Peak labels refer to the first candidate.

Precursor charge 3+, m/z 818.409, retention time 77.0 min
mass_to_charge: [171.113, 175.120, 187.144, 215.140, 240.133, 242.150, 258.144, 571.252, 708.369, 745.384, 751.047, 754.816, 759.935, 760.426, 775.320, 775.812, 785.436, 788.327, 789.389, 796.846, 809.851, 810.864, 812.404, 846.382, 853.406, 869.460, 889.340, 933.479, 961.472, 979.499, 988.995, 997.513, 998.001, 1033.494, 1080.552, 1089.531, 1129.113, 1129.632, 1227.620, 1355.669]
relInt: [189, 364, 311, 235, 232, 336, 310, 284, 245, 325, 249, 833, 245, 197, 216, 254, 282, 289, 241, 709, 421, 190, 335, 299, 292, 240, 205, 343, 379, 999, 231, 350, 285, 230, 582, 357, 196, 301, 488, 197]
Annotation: 812.404 [y(13)(2+)], 933.479 [y(15)(2+) +EL], 997.513 [y(16)(2+) +Q], 751.047 [y(18)(3+) +EK], 258.144 [y(2)-18], 988.995 [y(16)-17(2+)]
Rank 1: SNEKQELQELNDRFANFIEK via the M+1 peak
Reliability: 40%
Other candidates: SN(+0.98)EKQELQELNDRFANFIEK, probability 15%

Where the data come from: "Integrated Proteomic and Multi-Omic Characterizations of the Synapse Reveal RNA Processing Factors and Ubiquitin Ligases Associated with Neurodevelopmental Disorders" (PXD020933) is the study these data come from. Species listed for the study: Homo sapiens and Mus musculus. Sample details: strain: hiPSC-derived induced neurons; material: induced neurons; time: 3 weeks; extract: postsynaptic density fraction. Digestion was done with trypsin. The fragmentation method was HCD, and the measurements were made on Q Exactive.